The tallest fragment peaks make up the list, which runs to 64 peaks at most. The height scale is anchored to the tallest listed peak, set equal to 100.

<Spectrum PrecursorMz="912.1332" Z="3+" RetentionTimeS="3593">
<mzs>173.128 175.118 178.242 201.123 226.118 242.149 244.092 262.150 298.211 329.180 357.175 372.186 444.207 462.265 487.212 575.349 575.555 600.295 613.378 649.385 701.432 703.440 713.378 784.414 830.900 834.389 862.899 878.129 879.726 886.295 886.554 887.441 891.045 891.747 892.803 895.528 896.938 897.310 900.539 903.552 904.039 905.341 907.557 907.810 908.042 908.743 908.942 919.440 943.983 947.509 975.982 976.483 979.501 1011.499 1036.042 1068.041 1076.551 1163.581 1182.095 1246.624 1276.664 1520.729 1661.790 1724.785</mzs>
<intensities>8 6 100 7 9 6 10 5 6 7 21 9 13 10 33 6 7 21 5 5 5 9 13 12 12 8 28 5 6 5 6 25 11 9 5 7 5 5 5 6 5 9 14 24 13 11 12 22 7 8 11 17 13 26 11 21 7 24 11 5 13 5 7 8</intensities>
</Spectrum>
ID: (carb)-SLQDIIAILGM(ox)DELSEEDKLTVSR
Confidence: high
Modifications: carbamylation on the N-terminus and oxidation on M11; Molecular formula: C115H196N30O44S; Calculated mass: 2733.3742 Da; Intensity explained: 60%; Bonds covered: 18 of 23; Source protein: ATP synthase F(1) complex subunit beta, mitochondrial (ATP5F1B, P06576); Protein positions: 433-456; Neutral mass: 2733.378 Da
Labelled peaks: 175.118 y1 +R | 262.150 y2 +S | 462.265 y4 +TV | 575.349 y5 +L | 703.440 y6 +K | 947.509 y8 +ED | 1076.551 y9 +E | 1163.581 y10 +S | 1276.664 y11 +L | 1520.729 y13 +DE | 834.389 y14^2+ +M(ox) | 1724.785 y15 +G | 862.899 y15^2+ | 919.440 y16^2+ +L | 975.982 y17^2+ +I | 1011.499 y18^2+ +A | 1068.041 y19^2+ +I | 1182.095 y21^2+ +DI | 372.186 b3 +(carb)-SLQ | 487.212 b4 +D | 600.295 b5 +I | 713.378 b6 +I | 784.414 b7 +A | 830.900 y15-64^2+ | 887.441 y16-64^2+ | 943.983 y17-64^2+ | 979.501 y18-64^2+ | 1036.042 y19-64^2+ | 226.118 b2-18 | 173.128 int. LS-28 | 201.123 int. LS | 242.149 int. LQ | 244.092 int. QD | 298.211 int. IIA | 357.175 int. LQD | 976.483 y17^2+ 13C

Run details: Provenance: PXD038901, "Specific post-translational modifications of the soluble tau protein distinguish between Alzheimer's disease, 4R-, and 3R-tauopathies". Sample: Homo sapiens. Experimental condition: material: post mortem brain cortex. Protease for the digest: trypsin. Precursors were fragmented using HCD; instrument: Orbitrap Fusion Lumos.